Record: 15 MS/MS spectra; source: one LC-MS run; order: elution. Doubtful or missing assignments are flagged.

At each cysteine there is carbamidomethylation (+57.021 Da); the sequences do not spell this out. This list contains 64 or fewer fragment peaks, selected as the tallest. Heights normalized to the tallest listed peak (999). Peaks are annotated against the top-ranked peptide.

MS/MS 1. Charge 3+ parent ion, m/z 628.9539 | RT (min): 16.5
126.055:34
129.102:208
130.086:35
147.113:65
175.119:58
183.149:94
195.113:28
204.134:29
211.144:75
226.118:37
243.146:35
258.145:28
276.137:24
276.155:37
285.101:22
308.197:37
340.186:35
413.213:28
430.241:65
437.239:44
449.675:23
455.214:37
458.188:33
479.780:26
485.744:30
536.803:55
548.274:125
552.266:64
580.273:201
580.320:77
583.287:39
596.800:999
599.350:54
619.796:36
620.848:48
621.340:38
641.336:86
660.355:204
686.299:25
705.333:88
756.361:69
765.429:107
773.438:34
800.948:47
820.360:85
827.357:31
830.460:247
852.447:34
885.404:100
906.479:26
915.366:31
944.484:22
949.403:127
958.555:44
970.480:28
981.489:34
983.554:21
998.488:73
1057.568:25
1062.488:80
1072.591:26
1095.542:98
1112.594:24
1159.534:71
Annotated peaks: 147.113: y1 +K, 970.480: y7, 485.744: y7^2, 915.366: b8, 458.188: b8^2, 129.102: y1-H2O, 130.086: y1-NH3, 906.479: y7-CH4SO, 449.675: b8-NH3^2
Candidate peptides:
1) NDGHYRGDPNW[+3.9949]FM[+15.9949]KK	30%
2) another sequence or form	70%

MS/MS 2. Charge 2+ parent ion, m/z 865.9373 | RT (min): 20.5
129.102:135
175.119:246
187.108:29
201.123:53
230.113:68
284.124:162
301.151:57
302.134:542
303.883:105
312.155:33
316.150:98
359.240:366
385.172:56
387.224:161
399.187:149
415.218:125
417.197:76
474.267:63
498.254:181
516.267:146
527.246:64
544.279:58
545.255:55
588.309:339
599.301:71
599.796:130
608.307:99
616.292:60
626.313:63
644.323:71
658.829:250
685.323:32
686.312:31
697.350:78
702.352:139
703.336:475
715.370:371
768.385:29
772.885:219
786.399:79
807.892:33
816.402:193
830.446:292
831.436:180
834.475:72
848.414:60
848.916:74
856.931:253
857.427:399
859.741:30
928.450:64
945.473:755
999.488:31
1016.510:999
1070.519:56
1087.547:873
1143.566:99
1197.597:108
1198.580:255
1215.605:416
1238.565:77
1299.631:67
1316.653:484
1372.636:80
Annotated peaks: 175.119: y1 +R, 359.240: y3 +AL, 474.267: y4 +D, 588.309: y5 +N, 703.336: y6 +N[+0.9840], 831.436: y7 +K, 945.473: y8 +N, 1016.510: y9 +A, 1087.547: y10 +A, 544.279: y10^2, 1215.605: y11 +Q, 608.307: y11^2, 1316.653: y12 +T, 658.829: y12^2, 772.885: y14^2 +DL, 816.402: y15^2 +S, 187.108: b2 +VS, 302.134: b3 +D, 415.218: b4 +L, 516.267: b5 +T, 644.323: b6 +Q, 786.399: b8 +AA, 1143.566: b11 +NKN[+0.9840], 1372.636: b13 +ND, 685.323: y6-H2O, 686.312: y6-NH3, 928.450: y8-NH3, 999.488: y9-NH3, 1070.519: y10-NH3, 1197.597: y11-H2O, 1198.580: y11-NH3, 599.301: y11-H2O^2, 599.796: y11-NH3^2, 1299.631: y12-NH3, 807.892: y15-NH3^2, 284.124: b3-H2O, 498.254: b5-H2O, 626.313: b6-H2O, 697.350: b7-H2O, 768.385: b8-H2O, 387.224: a4, 856.931: p-H2O^2, 857.427: p-NH3^2, 230.113: internal TQ, 301.151: internal TQA, 316.150: internal SDL, 417.197: internal SDLT
Candidate peptides:
1) VSDLTQAANKN[+0.9840]NDALR	90%
2) VSDLTQAAN[+0.9840]KNNDALR	10%
The site of the modification is ambiguous.
Calculated mass: 1729.8595 Da; Taxon: Homo sapiens

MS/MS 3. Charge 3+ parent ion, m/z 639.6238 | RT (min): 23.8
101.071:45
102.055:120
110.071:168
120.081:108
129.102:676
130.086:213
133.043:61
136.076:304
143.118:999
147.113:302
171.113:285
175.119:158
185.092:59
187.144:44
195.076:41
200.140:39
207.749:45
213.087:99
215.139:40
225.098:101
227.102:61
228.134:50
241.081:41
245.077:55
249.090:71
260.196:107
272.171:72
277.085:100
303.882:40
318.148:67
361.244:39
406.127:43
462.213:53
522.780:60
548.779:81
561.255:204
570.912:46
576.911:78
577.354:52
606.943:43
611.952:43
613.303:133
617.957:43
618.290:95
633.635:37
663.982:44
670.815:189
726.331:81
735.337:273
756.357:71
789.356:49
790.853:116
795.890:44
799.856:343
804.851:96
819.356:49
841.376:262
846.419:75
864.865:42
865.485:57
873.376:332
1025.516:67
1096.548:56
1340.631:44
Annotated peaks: 147.113: y1 +K, 260.196: y2 +L, 361.244: y3 +T, 865.485: y7, 1025.516: y8 +C, 1096.548: y9 +A, 548.779: y9^2, 613.303: y10^2 +E, 1340.631: y11 +D, 670.815: y11^2, 735.337: y12^2 +E, 799.856: y13^2 +E, 873.376: y14^2 +M[+15.9949], 171.113: b2 +GI, 318.148: b3 +M[+15.9949], 129.102: y1-H2O, 130.086: y1-NH3, 726.331: y12-H2O^2, 790.853: y13-H2O^2, 841.376: y14-CH4SO^2, 864.865: y14-NH3^2, 143.118: a2, 617.957: p-CH4SO^3, 187.144: internal TL-CO, 215.139: internal TL, 245.077: internal ED, 249.090: internal M[+15.9949]E-CO, 277.085: internal M[+15.9949]E, 406.127: internal M[+15.9949]EE, 101.071: imm Q, 102.055: imm E, 133.043: imm C(cam), 136.076: imm Y, 618.290: p-CH4SO^3 13C
Candidate peptides:
1) GIM[+15.9949]EEDEACGRQYTLK as its M+1 isotope	99%
Calculated mass: 1914.8452 Da; Taxon: Homo sapiens

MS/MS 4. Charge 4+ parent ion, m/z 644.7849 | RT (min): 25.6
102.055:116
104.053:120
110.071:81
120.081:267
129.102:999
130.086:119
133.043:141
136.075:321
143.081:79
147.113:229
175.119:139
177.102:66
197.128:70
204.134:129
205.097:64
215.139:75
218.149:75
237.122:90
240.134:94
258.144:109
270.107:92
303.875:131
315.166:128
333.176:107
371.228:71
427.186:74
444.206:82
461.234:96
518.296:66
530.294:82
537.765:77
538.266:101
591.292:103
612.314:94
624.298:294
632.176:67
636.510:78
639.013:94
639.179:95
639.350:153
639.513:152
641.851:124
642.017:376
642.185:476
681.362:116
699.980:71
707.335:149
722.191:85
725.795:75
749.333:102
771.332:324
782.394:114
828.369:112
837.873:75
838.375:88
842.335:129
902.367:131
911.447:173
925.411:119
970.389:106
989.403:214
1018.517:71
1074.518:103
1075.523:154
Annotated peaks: 147.113: y1 +K, 204.134: y2 +G, 333.176: y3 +E, 461.234: y4 +Q, 624.298: y5 +Y, 771.332: y6 +M[+15.9949], 902.367: y7 +M, 989.403: y8 +S, 258.144: b2 +KE, 371.228: b3 +L, 518.296: b4 +F, 681.362: b5 +Y, 591.292: b10^2, 129.102: y1-H2O, 130.086: y1-NH3, 315.166: y3-H2O, 444.206: y4-NH3, 707.335: y6-CH4SO, 838.375: y7-CH4SO, 925.411: y8-CH4SO, 240.134: b2-H2O, 749.333: b13-H2O^2, 828.369: b15-H2O^2, 102.055: imm E, 104.053: imm M, 120.081: imm F, 133.043: imm C(cam), 136.075: imm Y
Candidate peptides:
1) KELFYKADGESCSASMM[+15.9949]YQEGK as its M+1 isotope	95%
Calculated mass: 2574.1077 Da; Taxon: Homo sapiens

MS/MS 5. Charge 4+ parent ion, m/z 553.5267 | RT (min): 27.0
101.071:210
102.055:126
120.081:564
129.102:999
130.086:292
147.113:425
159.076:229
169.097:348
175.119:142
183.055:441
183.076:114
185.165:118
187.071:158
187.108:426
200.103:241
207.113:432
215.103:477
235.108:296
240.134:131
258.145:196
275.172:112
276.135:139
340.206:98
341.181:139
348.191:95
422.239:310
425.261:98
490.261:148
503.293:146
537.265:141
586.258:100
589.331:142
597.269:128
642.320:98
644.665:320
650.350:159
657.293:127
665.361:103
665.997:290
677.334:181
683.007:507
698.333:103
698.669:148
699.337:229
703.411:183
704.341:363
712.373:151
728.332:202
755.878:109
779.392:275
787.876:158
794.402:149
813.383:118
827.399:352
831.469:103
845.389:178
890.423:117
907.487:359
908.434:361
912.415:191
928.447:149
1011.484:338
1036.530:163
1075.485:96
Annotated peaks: 147.113: y1 +K, 275.172: y2 +Q, 422.239: y3 +F, 537.265: y4 +D, 650.350: y5 +L, 779.392: y6 +E, 908.434: y7 +E, 1036.530: y8 +K, 642.320: y15^3, 665.997: y16^3 +A, 704.341: y17^3 +D, 215.103: b2 +VD, 129.102: y1-H2O, 130.086: y1-NH3, 890.423: y7-H2O, 187.108: a2, 258.145: a3, 101.071: imm Q, 102.055: imm E, 120.081: imm F
Candidate peptides:
1) VDAENRLQTM[+15.9949]KEELDFQK as its M+1 isotope	98%
Calculated mass: 2209.0685 Da; Taxon: Homo sapiens

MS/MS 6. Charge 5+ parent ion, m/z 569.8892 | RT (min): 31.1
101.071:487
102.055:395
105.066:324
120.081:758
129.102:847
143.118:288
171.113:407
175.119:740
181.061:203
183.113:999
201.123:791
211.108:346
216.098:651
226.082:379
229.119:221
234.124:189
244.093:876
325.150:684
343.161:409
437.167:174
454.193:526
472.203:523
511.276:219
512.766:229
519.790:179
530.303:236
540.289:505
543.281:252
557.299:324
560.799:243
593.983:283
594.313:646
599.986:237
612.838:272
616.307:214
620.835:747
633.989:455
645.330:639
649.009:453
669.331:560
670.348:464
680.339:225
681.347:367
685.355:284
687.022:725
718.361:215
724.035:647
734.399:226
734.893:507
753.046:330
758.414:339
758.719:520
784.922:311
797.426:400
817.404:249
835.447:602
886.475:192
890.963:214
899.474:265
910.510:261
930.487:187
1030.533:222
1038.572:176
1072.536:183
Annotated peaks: 175.119: y1 +R, 540.289: y4 +HLD, 669.331: y5 +E, 797.426: y6 +K, 910.510: y7 +L, 1038.572: y8 +Q, 519.790: y8^2, 612.838: y10^2 +SV, 670.348: y11^2 +D, 734.399: y12^2 +K, 784.922: y13^2 +T, 835.447: y14^2 +T, 557.299: y14^3, 899.474: y15^2 +Q, 599.986: y15^3, 649.009: y16^3 +F, 687.022: y17^3 +N, 758.719: y19^3 +SQ, 229.119: b2 +EV, 343.161: b3 +N, 472.203: b4 +E, 511.276: y8-NH3^2, 890.963: y15-NH3^2, 211.108: b2-H2O, 325.150: b3-H2O, 454.193: b4-H2O, 102.055: a1, 201.123: a2, 216.098: internal SQ, 226.082: internal NE-H2O, 244.093: internal NE, 101.071: imm Q, 120.081: imm F
Candidate peptides:
1) EVNEVSQNFQTTKDSVQLKEHLDR as its M+1 isotope	98%
Calculated mass: 2843.4050 Da; Taxon: Homo sapiens

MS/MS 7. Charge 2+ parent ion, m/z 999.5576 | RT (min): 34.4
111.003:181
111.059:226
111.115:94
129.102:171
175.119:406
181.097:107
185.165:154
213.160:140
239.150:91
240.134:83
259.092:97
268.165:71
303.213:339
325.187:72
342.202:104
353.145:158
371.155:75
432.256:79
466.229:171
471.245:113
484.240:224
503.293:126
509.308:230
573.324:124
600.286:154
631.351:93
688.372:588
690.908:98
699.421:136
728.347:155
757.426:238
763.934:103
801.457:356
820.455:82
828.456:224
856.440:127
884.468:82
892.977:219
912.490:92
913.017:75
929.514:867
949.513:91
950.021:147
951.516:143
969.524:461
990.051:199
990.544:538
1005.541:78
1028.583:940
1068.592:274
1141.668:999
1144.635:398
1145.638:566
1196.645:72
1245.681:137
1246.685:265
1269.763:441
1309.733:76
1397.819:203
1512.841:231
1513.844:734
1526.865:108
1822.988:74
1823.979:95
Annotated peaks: 175.119: y1 +R, 303.213: y2 +K, 432.256: y3 +E, 503.293: y4 +A, 631.351: y5 +Q, 688.372: y6 +G, 801.457: y7 +L, 929.514: y8 +Q, 1028.583: y9 +V, 1141.668: y10 +L, 1269.763: y11 +K, 1397.819: y12 +Q, 1526.865: y13 +E, 763.934: y13^2, 828.456: y14^2 +E, 892.977: y15^2 +E, 949.513: y16^2 +L, 213.160: b2 +VL, 342.202: b3 +E, 471.245: b4 +E, 600.286: b5 +E, 728.347: b6 +Q, 856.440: b7 +K, 969.524: b8 +L, 1068.592: b9 +V, 1196.645: b10 +Q, 1309.733: b11 +L, 1822.988: b16, 912.490: y8-NH3, 884.468: y15-NH3^2, 951.516: b8-H2O, 185.165: a2, 990.051: p-H2O^2, 990.544: p-NH3^2, 259.092: internal EE, 950.021: y16^2 13C, 1823.979: b16 13C
Candidate peptides:
1) VLEEEQKLVQLGQAEKR as its M+1 isotope	99%
Calculated mass: 1996.0953 Da; Taxon: Homo sapiens

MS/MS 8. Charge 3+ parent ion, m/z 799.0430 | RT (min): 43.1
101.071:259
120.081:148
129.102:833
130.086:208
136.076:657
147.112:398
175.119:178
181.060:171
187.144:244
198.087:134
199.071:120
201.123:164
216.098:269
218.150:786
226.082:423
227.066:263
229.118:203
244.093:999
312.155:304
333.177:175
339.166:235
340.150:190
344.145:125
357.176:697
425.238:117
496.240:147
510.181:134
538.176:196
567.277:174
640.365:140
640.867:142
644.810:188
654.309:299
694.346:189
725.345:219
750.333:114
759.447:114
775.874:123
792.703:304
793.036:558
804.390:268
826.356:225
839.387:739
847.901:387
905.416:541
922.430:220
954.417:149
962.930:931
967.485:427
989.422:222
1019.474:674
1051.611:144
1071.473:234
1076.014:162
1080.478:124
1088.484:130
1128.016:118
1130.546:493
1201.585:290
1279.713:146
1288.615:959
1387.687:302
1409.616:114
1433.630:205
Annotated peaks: 147.112: y1 +K, 218.150: y2 +A, 333.177: y3 +D, 496.240: y4 +Y, 654.309: y6 +GT, 725.345: y7 +A, 839.387: y8 +N, 967.485: y9 +K, 1130.546: y10 +Y, 1201.585: y11 +A, 1288.615: y12 +S, 644.810: y12^2, 1387.687: y13 +V, 694.346: y13^2, 775.874: y14^2 +Y, 804.390: y15^2 +G, 847.901: y16^2 +S, 905.416: y17^2 +D, 962.930: y18^2 +D, 1019.474: y19^2 +L, 1076.014: y20^2 +I, 244.093: b2 +QD, 357.176: b3 +I, 129.102: y1-H2O, 130.086: y1-NH3, 201.123: y2-NH3, 954.417: y18-NH3^2, 226.082: b2-H2O, 227.066: b2-NH3, 339.166: b3-H2O, 340.150: b3-NH3, 567.277: b5-H2O, 826.356: b8-H2O, 989.422: b9-H2O, 1088.484: b10-H2O, 1409.616: b13-H2O, 1080.478: b20-NH3^2, 101.071: a1, 216.098: a2, 792.703: p-H2O^3, 793.036: p-NH3^3, 229.118: internal DI, 344.145: internal LDD, 136.076: imm Y
Candidate peptides:
1) QDILDDSGYVSAYKNAGTYDAK as its M+1 isotope	99%
Calculated mass: 2393.1023 Da; Taxon: Homo sapiens

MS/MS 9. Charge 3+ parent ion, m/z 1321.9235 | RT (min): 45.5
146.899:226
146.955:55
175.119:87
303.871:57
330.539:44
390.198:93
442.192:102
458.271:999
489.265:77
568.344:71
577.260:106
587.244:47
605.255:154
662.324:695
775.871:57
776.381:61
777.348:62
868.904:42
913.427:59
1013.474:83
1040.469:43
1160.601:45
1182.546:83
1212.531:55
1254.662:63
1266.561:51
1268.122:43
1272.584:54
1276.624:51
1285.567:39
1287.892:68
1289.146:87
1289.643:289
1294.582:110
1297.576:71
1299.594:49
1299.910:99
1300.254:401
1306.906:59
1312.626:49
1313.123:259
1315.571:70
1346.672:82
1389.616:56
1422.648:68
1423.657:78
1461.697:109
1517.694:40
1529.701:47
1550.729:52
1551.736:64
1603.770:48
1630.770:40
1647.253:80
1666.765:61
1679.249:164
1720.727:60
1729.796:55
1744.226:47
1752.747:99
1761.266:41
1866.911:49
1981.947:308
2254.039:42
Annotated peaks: 175.119: y1 +R, 458.271: y4 +PSV, 1422.648: y12, 1550.729: y13 +K, 775.871: y13^2, 868.904: y15^2 +AD, 442.192: b4, 605.255: b5 +Y, 587.244: b5-H2O, 1040.469: b10-NH3, 577.260: a5, 1423.657: y12 13C, 1551.736: y13 13C
Candidate peptides:
1) TPENYPNAGLTM[+15.9949]NYCRNPDADKGPWCFTTDPSVR as its M+3 isotope	35%
2) TPENYPN[+0.9840]AGLTM[+15.9949]NYCRNPDADKGPWCFTTDPSVR as its M+2 isotope	10%
3) TPENYPNAGLTM[+15.9949]NYCRN[+0.9840]PDADKGPWCFTTDPSVR as its M+2 isotope	5%
4) TPENYPNAGLTM[+15.9949]N[+0.9840]YCRNPDADKGPWCFTTDPSVR as its M+2 isotope	5%
5) another sequence or form	45%
The extra dalton could be deamidation or an isotope peak.

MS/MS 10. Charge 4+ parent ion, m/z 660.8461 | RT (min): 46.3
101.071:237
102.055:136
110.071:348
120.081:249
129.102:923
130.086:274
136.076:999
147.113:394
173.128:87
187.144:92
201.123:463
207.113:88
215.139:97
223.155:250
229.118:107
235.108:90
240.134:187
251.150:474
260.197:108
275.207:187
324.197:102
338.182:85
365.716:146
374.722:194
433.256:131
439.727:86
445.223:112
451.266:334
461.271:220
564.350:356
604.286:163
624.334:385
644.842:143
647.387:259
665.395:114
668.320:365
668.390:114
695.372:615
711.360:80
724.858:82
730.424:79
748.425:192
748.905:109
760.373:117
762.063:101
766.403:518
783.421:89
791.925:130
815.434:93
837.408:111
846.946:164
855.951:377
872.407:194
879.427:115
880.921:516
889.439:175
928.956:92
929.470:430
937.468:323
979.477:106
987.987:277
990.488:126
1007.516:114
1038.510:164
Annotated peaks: 147.113: y1 +K, 275.207: y2 +K, 461.271: y4 +GE, 624.334: y5 +Y, 695.372: y6 +A, 766.403: y7 +A, 929.470: y8 +Y, 837.408: y14^2, 880.921: y15^2 +S, 987.987: y17^2 +TL, 1038.510: y18^2 +T, 251.150: b2 +HL, 338.182: b3 +S, 451.266: b4 +L, 564.350: b5 +L, 665.395: b6 +T, 668.390: b12^2, 791.925: b14^2 +CS, 855.951: b15^2 +Q, 129.102: y1-H2O, 130.086: y1-NH3, 872.407: y15-NH3^2, 979.477: y17-NH3^2, 433.256: b4-H2O, 647.387: b6-H2O, 324.197: b6-H2O^2, 374.722: b7-H2O^2, 846.946: b15-H2O^2, 223.155: a2, 173.128: internal LS-CO, 187.144: internal LT-CO, 201.123: internal LS, 207.113: internal YA-CO, 215.139: internal LT, 235.108: internal YA, 101.071: imm Q, 102.055: imm E, 110.071: imm H, 136.076: imm Y
Candidate peptides:
1) HLSLLTTLSNRVCSQYAAYGEKK as its M+1 isotope	99%
Calculated mass: 2638.3537 Da; Taxon: Homo sapiens

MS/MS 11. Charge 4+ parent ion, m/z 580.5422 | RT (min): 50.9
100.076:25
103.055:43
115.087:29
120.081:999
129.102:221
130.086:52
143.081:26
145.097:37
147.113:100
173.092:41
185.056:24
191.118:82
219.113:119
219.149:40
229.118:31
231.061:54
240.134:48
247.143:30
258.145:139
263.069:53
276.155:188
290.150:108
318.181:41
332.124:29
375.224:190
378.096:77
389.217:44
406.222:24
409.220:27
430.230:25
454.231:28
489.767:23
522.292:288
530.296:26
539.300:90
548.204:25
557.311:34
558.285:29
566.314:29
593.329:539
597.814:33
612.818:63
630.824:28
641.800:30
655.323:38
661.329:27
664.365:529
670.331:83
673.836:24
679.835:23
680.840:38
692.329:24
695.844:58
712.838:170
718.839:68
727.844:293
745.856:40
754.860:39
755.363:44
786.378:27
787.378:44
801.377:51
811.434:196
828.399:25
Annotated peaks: 147.113: y1 +K, 276.155: y2 +E, 375.224: y3 +V, 522.292: y4 +F, 593.329: y5 +A, 664.365: y6 +A, 811.434: y7 +F, 406.222: y7^2, 173.092: b2 +AT, 430.230: b4 +KE, 558.285: b5 +Q, 566.314: b9^2, 754.860: b12^2 +M[+15.9949]DD, 828.399: b13^2 +F, 129.102: y1-H2O, 130.086: y1-NH3, 258.145: y2-H2O, 557.311: b9-H2O^2, 630.824: b10-H2O^2, 745.856: b12-H2O^2, 145.097: a2, 530.296: a5, 115.087: internal AA-CO, 143.081: internal AA, 191.118: internal FA-CO, 219.113: internal FA, 219.149: internal FV-CO, 229.118: internal VE, 231.061: internal DD, 247.143: internal FV, 263.069: internal M[+15.9949]D, 290.150: internal FAA, 318.181: internal AFV, 378.096: internal M[+15.9949]DD, 389.217: internal AAFV, 120.081: imm F, 755.363: b12^2 13C
Candidate peptides:
1) ATKEQLK[+162.0528]AVM[+15.9949]DDFAAFVEK	75%
2) another sequence or form	25%

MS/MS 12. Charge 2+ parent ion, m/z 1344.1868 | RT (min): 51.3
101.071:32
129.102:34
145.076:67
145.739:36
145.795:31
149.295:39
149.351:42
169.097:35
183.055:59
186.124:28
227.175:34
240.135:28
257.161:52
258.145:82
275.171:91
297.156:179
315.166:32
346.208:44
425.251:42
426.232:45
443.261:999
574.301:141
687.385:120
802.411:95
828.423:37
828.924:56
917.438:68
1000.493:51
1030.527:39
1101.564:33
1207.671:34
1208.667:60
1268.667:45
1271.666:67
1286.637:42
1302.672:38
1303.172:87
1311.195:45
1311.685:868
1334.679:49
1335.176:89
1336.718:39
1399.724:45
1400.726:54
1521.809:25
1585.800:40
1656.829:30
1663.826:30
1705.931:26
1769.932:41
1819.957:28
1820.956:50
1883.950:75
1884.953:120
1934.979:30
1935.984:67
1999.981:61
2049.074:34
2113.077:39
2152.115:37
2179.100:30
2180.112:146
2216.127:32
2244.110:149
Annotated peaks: 275.171: y2 +QK, 346.208: y3 +A, 443.261: y4 +P, 574.301: y5 +M, 687.385: y6 +L, 802.411: y7 +D, 917.438: y8 +D, 1030.527: y9 +I, 1101.564: y10 +A, 1286.637: y12 +GQ, 227.175: b2 +LL, 1271.666: b10, 1400.726: b11 +Q[+0.9840], 1585.800: b13 +GQ, 1656.829: b14 +A, 828.924: b14^2, 1769.932: b15 +I, 1884.953: b16 +D, 1999.981: b17 +D, 1000.493: b17^2, 2113.077: b18 +L, 2244.110: b19 +M, 129.102: y1-H2O, 257.161: y2-H2O, 258.145: y2-NH3, 425.251: y4-H2O, 426.232: y4-NH3, 1207.671: b10-CH4SO, 1336.718: b11-CH4SO, 1311.685: p-CH4SO^2, 1334.679: p-H2O^2, 1335.176: p-NH3^2, 169.097: internal PA, 297.156: internal PAQ, 101.071: imm Q, 1208.667: b10-CH4SO 13C
Candidate peptides:
1) LLIEM[+15.9949]EQRLEQ[+0.9840]GQAIDDLMPAQK as its M+1 isotope	70%
2) LLIEM[+15.9949]EQRLEQGQAIDDLMPAQK as its M+2 isotope	10%
3) LLIEM[+15.9949]EQRLEQGQ[+0.9840]AIDDLMPAQK as its M+1 isotope	5%
The extra dalton could be deamidation or an isotope peak.
Taxon: Homo sapiens

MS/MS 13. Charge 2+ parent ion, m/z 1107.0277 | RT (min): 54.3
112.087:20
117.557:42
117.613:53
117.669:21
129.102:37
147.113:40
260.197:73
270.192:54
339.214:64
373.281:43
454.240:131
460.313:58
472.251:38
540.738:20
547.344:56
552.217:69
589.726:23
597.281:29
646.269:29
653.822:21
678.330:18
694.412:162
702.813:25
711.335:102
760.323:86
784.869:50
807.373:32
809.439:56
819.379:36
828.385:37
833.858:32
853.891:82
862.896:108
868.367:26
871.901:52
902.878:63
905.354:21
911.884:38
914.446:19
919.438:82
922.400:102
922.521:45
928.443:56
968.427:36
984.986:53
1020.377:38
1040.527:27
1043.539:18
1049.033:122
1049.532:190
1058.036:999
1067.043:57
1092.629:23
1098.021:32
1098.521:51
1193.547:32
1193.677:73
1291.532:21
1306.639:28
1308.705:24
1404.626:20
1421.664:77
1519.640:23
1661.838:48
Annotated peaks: 147.113: y1 +K, 260.197: y2 +L, 373.281: y3 +L, 460.313: y4 +S, 547.344: y5 +S, 694.412: y6 +F, 809.439: y7 +D, 922.521: y8 +L, 1092.629: y10 +GI, 1193.677: y11 +T, 1308.705: y12 +D, 1661.838: y15 +SHE, 270.192: b2 +RI, 552.217: b4 +S[+79.9663]D, 905.354: b7 +SHE, 1020.377: b8 +D, 589.726: b10^2 +TG, 1291.532: b11 +I, 646.269: b11^2, 1404.626: b12 +L, 702.813: b12^2, 1519.640: b13 +D, 760.323: b13^2, 833.858: b14^2 +F, 129.102: y1-H2O, 339.214: b3-H3PO4, 454.240: b4-H3PO4, 678.330: b6-H3PO4, 807.373: b7-H3PO4, 922.400: b8-H3PO4, 540.738: b10-H3PO4^2, 1193.547: b11-H3PO4, 597.281: b11-H3PO4^2, 1306.639: b12-H3PO4, 653.822: b12-H3PO4^2, 1421.664: b13-H3PO4, 711.335: b13-H3PO4^2, 784.869: b14-H3PO4^2, 828.385: b15-H3PO4^2, 868.367: b15-H2O^2, 871.901: b16-H3PO4^2, 911.884: b16-H2O^2, 928.443: b17-H3PO4^2, 968.427: b17-H2O^2, 984.986: b18-H3PO4^2, 1058.036: p-H3PO4^2, 1098.021: p-H2O^2, 1098.521: p-NH3^2, 112.087: imm R-NH3
Candidate peptides:
1) RIS[+79.9663]DSHEDTGILDFSSLLK	95%
Calculated mass: 2212.0413 Da; Taxon: Homo sapiens

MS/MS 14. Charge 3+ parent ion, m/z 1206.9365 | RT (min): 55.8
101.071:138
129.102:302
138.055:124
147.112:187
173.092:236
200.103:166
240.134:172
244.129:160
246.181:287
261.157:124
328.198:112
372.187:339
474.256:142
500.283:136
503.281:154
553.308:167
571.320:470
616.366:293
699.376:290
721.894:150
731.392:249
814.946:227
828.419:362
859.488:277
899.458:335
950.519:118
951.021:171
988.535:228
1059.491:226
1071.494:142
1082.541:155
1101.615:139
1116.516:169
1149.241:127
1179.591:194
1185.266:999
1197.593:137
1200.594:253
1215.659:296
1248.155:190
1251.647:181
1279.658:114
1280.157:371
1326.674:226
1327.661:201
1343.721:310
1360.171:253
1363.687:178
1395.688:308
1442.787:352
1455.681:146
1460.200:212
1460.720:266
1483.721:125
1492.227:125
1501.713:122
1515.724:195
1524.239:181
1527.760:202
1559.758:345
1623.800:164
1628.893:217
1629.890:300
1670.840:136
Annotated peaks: 147.112: y1 +K, 246.181: y2 +V, 503.281: y4 +QE, 616.366: y5 +L, 731.392: y6 +D, 859.488: y7 +K, 988.535: y8 +E, 1101.615: y9 +L, 1215.659: y10 +N, 1343.721: y11 +Q, 1442.787: y12 +V, 721.894: y12^2, 1628.893: y14 +SV, 814.946: y14^2, 950.519: y17^2 +SAL, 1279.658: y23^2, 173.092: b2 +TA, 244.129: b3 +A, 372.187: b4 +Q, 500.283: b5 +K, 571.320: b6 +A, 699.376: b7 +Q, 828.419: b8 +E, 899.458: b9 +A, 1059.491: b10 +C, 1116.516: b11 +G, 1455.681: b14 +PLE, 129.102: y1-H2O, 1326.674: y11-NH3, 553.308: b6-H2O, 1492.227: b28-H2O^2, 1200.594: p-NH3^3, 200.103: internal AQ, 328.198: internal AQK, 101.071: imm Q, 951.021: y17^2 13C, 1280.157: y23^2 13C, 1629.890: y14 13C
Candidate peptides:
1) TAAQKAQEACGPLEM[+15.9949]DSALSVVQNLEKDLQEVK as its M+2 isotope	98%
Calculated mass: 3615.7760 Da; Taxon: Homo sapiens

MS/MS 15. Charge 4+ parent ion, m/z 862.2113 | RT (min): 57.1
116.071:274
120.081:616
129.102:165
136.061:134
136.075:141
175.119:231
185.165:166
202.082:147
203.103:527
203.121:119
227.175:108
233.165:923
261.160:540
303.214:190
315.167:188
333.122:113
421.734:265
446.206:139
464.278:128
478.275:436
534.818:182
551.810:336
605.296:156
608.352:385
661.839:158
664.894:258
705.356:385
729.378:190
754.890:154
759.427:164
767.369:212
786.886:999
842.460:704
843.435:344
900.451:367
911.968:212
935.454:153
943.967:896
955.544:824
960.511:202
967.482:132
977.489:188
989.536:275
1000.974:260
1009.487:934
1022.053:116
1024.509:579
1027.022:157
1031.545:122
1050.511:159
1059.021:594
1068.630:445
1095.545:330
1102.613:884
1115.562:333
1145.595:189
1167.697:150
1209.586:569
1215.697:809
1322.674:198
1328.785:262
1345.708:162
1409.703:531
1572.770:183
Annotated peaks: 175.119: y1 +R, 303.214: y2 +K, 767.369: y6, 967.482: y8 +SL, 1024.509: y9 +G, 1095.545: y10 +A, 1209.586: y11 +N, 605.296: y11^2, 1322.674: y12 +L, 661.839: y12^2, 1409.703: y13 +S, 705.356: y13^2, 1572.770: y14 +Y, 786.886: y14^2, 843.435: y15^2 +L, 900.451: y16^2 +N, 943.967: y17^2 +S, 1009.487: y18^2 +M, 1059.021: y19^2 +V, 1115.562: y20^2 +L, 261.160: b2 +FL, 989.536: b9, 1102.613: b10 +L, 551.810: b10^2, 1215.697: b11 +L, 608.352: b11^2, 1328.785: b12 +L, 664.894: b12^2, 960.511: y9-CH4SO, 1031.545: y10-CH4SO, 1145.595: y11-CH4SO, 1345.708: y13-CH4SO, 754.890: y14-CH4SO^2, 911.968: y17-CH4SO^2, 935.454: y17-NH3^2, 977.489: y18-CH4SO^2, 1000.974: y18-NH3^2, 1027.022: y19-CH4SO^2, 1050.511: y19-NH3^2, 233.165: a2, 202.082: internal SN, 203.103: internal TT, 227.175: internal LL, 315.167: internal SNL, 333.122: internal MSN, 446.206: internal MSNL, 120.081: imm F, 136.075: imm Y
Candidate peptides:
1) FLPVKTTSDLLLVMSNLYSLNAGSLTM[+15.9949]SEKR as its M+1 isotope	99%
Calculated mass: 3443.8044 Da; Taxon: Homo sapiens

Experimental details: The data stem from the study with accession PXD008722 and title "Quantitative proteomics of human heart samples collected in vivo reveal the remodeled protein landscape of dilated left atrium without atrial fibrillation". Taxonomy: Homo sapiens. Sample details: material: right atrium biopsy; clinical group: mitral valve regurgitation; fraction: 8. The protease here was trypsin. Tandem mass spectra were obtained on Q Exactive by means of HCD fragmentation.